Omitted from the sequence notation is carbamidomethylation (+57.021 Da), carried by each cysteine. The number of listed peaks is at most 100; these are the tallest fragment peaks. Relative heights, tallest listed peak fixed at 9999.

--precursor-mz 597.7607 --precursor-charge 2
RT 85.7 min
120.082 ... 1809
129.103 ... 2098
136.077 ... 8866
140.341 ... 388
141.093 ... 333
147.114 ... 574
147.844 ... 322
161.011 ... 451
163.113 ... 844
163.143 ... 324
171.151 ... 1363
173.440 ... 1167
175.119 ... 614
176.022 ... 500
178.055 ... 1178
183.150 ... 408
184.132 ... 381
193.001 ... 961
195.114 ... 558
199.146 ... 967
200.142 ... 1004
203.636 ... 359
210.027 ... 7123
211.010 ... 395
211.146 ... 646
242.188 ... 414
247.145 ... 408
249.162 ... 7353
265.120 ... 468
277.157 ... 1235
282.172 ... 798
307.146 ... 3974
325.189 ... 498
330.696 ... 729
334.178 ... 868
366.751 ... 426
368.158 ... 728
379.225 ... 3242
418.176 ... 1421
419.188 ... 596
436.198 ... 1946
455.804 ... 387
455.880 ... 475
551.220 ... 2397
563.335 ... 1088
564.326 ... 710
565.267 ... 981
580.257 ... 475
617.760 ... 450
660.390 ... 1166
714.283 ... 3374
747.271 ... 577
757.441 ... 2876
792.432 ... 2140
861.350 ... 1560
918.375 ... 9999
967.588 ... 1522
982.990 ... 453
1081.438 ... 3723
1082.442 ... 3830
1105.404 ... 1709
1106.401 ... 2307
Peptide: IYGFYDECK
Chance of being right: 99%
Modifications: only the fixed ones
Molecular formula: C55H75N11O17S
Calculated monoisotopic mass: 1193.5063 Da
Precursor mass error: +0.4 ppm
Cleavages seen: 7 of 8
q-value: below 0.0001
Precursor neutral mass: 1193.507 Da
Peak assignments: 147.11 y1; 307.15 y2; 551.22 y4; 714.28 y5; 861.35 y6; 918.38 y7; 1081.44 y8; 277.16 b2; 334.18 b3; 129.10 y1-H2O; 418.18 y3-H2O; 249.16 a2; 120.08 immonium F; 136.08 immonium Y; 1082.44 y8 isotope

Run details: The material is from Homo sapiens. Conditions of this sample: strain: Huh7.5; material: hepatoma cells; treatment: transfected with eYFP-ATZ; extract: GFP-Trap pull-down of eYFP-ATZ. The enzyme used for digestion was trypsin. Fragmentation was carried out by HCD.